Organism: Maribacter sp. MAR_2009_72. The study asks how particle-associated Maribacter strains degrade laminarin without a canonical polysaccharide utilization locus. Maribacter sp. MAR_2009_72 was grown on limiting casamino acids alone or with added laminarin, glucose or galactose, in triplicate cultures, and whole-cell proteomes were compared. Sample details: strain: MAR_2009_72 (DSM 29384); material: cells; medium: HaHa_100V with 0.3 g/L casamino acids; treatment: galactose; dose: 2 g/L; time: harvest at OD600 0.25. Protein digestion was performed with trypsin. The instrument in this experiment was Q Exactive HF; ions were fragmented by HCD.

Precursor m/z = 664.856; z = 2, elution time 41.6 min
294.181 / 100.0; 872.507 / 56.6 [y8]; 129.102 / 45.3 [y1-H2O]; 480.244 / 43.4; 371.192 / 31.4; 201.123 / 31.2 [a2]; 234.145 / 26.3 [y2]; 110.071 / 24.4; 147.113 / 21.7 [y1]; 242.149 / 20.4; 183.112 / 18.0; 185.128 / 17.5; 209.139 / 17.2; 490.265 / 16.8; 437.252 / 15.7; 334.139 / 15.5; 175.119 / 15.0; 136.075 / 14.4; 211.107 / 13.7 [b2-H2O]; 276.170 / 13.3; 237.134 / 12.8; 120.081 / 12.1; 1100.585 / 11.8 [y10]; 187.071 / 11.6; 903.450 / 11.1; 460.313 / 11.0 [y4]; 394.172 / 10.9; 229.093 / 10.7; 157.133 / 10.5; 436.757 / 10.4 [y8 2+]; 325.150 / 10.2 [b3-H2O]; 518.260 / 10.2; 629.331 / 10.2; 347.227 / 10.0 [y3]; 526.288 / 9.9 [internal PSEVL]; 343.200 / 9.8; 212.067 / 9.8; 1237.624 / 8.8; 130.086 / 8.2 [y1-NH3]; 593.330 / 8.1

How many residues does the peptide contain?
Residue count: 12.

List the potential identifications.
1. EVNNPSEVLISK: very strong, 99%

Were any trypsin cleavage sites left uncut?
Missed cleavages: none.

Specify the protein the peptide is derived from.
DNA repair protein RadA (radA, A0ABY0UZ27, Maribacter dokdonensis), residues 273 to 284; it is shared, with other genes numbering 1.

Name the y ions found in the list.
y1, y2, y3, y4, y8 and y10.